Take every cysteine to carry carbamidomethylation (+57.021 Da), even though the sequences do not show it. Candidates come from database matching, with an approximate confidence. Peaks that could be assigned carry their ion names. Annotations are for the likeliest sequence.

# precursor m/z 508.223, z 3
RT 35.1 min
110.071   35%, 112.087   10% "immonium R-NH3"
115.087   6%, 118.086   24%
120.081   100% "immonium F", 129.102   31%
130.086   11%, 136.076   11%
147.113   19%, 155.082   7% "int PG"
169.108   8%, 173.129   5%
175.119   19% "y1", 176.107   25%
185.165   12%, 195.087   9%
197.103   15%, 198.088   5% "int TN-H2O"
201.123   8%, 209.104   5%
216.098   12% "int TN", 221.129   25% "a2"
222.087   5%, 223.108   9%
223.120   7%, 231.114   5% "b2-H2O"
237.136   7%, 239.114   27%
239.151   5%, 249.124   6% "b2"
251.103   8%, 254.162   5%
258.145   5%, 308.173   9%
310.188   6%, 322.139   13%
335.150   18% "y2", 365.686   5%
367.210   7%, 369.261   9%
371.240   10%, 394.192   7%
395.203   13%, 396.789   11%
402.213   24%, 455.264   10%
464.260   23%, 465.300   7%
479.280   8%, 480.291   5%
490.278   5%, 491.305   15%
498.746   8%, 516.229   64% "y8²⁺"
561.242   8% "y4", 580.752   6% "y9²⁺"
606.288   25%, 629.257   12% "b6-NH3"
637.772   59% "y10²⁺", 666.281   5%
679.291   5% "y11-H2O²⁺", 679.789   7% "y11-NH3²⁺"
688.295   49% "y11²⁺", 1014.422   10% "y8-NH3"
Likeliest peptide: FTNEPGRCPECR 99%
Precursor neutral mass: 1521.647 Da
Termini: one end was not made by the enzyme

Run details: Organism of origin: Dehalobacter restrictus. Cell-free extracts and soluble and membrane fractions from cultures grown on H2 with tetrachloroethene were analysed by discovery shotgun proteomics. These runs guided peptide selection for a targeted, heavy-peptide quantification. The proteins underwent trypsin digestion. MS2 spectra: HCD, acquired on Orbitrap Exploris 480.